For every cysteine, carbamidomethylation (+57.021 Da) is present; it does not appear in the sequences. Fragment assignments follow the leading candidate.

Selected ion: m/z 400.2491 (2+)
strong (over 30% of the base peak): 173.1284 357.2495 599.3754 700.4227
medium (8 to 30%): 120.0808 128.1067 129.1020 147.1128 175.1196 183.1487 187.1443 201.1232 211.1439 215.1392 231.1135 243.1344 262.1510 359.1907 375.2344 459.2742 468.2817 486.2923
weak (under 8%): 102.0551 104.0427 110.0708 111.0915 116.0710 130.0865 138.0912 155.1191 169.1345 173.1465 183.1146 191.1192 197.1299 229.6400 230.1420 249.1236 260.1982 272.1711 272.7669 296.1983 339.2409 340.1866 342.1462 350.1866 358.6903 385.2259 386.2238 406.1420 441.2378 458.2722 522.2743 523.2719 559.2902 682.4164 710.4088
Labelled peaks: 357.2495 -> y3; 700.4227 -> y6; 599.3754 -> y5; 173.1284 -> a2; 468.2817 -> y4-H2O; 147.1128 -> y1; 201.1232 -> b2; 183.1487 -> int(PI-CO); 486.2923 -> y4; 129.1020 -> y1-H2O; 211.1439 -> int(PI); 187.1443 -> int(TI-CO); 215.1392 -> int(TI); 243.1344 -> int(IE); 130.0865 -> y1-NH3; 260.1982 -> y2; 340.1866 -> int(IEP); 102.0551 -> imm E; 441.2378 -> int(TIEP); 197.1299 -> int(TI-H2O); 296.1983 -> b3-H2O; 682.4164 -> y6-H2O; 183.1146 -> b2-H2O; 339.2409 -> y3-H2O
Candidate peptides:
* VTIEPIK (firm)
PTMs: none; Chemical formula: C37H66N8O11; Precursor error: -1.8 ppm; Bonds covered: 6 of 6; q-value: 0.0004; Residues the ladder does not order: none

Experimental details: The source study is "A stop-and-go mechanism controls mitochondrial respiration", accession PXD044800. Origin (species): Saccharomyces cerevisiae. Mitochondria solubilised in digitonin for blue-native PAGE slices, or in Laemmli buffer for SDS-PAGE sections; in-gel tryptic digestion; nano-LC C18 reversed phase; Orbitrap Exploris 480, positive mode, data-dependent HCD MS/MS, label-free. Cleavage enzyme: trypsin. Spectrometer: Orbitrap Exploris 480.